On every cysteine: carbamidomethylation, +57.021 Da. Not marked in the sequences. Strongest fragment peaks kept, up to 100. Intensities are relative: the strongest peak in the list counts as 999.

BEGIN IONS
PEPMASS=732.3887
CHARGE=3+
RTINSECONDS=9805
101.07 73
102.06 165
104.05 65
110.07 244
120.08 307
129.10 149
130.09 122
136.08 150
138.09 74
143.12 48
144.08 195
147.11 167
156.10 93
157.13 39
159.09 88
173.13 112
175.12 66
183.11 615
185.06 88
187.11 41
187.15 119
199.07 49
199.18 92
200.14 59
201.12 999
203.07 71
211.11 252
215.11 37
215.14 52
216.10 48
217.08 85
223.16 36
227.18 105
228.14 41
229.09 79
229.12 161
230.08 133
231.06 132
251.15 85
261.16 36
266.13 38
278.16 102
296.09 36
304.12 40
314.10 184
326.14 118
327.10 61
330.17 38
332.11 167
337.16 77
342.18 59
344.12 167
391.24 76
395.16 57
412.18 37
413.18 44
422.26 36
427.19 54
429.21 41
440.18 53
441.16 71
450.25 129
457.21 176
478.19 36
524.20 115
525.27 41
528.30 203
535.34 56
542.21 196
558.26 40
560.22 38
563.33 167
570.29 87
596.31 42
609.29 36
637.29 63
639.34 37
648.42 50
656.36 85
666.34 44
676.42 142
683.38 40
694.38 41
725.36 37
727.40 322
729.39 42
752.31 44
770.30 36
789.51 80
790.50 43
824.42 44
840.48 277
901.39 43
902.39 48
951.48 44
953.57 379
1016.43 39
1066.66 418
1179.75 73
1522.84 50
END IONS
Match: EVDDTIDNNIILLAQHIMK [99%]
Theoretical neutral mass: 2194.1304 Da
Mass error: +6.3 ppm
Share of listed intensity explained: 64%
Backbone bonds with an ion: 12 of 18
Organism: Candida albicans
Neutral mass: 2194.144 Da
Stretches of unproven order: E1-V2, D3-T5, I6-N9
Fragment annotation: 101.07 [imm(Q)], 102.06 [a1], 104.05 [imm(M)], 110.07 [imm(H)], 129.10 [y1-H2O], 130.09 [y1-NH3], 147.11 [y1], 187.11 [internal VD-CO], 187.15 [internal TI-CO], 199.07 [internal DT-H2O], 199.18 [internal II-CO], 200.14 [internal NI-CO], 201.12 [a2], 203.07 [internal DD-CO], 211.11 [b2-H2O], 215.11 [internal VD], 215.14 [internal TI], 217.08 [internal DT], 223.16 [internal HI-CO], 227.18 [internal II], 228.14 [internal NI], 229.09 [internal NN], 229.12 [b2], 230.08 [internal DN], 231.06 [internal DD], 251.15 [internal HI], 266.13 [internal QH], 278.16 [y2], 314.10 [internal DDT-H2O], 326.14 [b3-H2O], 330.17 [internal DTI], 332.11 [internal DDT], 337.16 [internal AQH], 342.18 [internal NNI], 344.12 [internal DNN], 391.24 [y3], 441.16 [b4-H2O], 450.25 [internal LAQH], 457.21 [internal IDNN], 528.30 [y4], 542.21 [b5-H2O], 560.22 [b5], 639.34 [y5-NH3], 656.36 [y5], 727.40 [y6], 840.48 [y7], 953.57 [y8], 1016.43 [b9], 1066.66 [y9]

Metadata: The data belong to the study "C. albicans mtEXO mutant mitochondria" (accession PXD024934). Origin (species): Candida albicans. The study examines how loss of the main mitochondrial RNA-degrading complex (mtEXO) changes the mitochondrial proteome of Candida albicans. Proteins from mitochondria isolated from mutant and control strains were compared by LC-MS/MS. Recorded for this sample: material: isolated mitochondria; extract: FASP trypsin digest. Digest: trypsin. Measured on LTQ Orbitrap Elite (HCD).